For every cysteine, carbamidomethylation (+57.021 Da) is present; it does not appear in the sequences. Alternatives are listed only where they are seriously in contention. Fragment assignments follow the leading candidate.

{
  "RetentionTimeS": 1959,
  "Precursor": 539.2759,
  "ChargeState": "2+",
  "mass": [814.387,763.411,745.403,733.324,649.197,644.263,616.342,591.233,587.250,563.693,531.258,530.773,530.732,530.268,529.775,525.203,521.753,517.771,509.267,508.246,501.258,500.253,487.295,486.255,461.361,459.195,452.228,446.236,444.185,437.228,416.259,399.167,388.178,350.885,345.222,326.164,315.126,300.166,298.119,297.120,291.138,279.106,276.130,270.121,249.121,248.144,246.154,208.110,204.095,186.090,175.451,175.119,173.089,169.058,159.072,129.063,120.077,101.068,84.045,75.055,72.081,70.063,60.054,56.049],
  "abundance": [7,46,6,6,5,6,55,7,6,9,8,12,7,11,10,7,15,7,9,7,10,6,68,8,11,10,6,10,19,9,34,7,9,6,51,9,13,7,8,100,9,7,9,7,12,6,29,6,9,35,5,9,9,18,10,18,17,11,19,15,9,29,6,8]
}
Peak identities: 175.119 (y1 +R), 246.154 (y2 +A), 345.222 (y3 +V), 416.259 (y4 +A), 487.295 (y5 +A), 616.342 (y6 +E), 763.411 (y7 +F), 446.236 (y8^2 +Q), 315.126 (b3 +EGQ), 591.233 (b5 +FE), 733.324 (b7 +AA), 300.166 (y6-NH3^2), 745.403 (y7-H2O), 437.228 (y8-H2O^2), 169.058 (b2-H2O), 297.120 (b3-H2O), 444.185 (b4-H2O), 644.263 (b6-H2O), 814.387 (b8-H2O), 530.268 (precursor-H2O^2), 276.130 (int. QF), 72.081 (Imm-V), 84.045 (Imm-E-H2O), 530.773 (precursor-H2O^2 M+1)
Interpretation: EGQFEAAVAR - highly likely, 90%
Mods: none
Chemical formula: C46H72N14O16
Monoisotopic mass: 1076.5251 Da
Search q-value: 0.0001
Protein: Electron transfer flavoprotein alpha subunit (etfA1, I3R858)
Residues: 543-552
Protein's organism: Haloferax mediterranei
Neutral mass: 1076.537 Da
Residues the ladder does not order: E1-G2

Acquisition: Sampled organism(s): Haloferax mediterranei ATCC 33500. Recorded for this sample: strain: R-4 (ATCC 33500); material: membrane fraction (detergent micelles); genotype: wild type; treatment: anaerobic with 50 mM nitrate (denitrifying); time: 6 days anaerobic incubation; medium: 20% salt water with 0.5% yeast extract; extract: Triton X-100 solubilised membrane proteins; method: reversed-phase peptide LC, positive ESI QTOF, Auto MS/MS. Digestion of the proteins employed trypsin. Fragmentation was carried out by CID.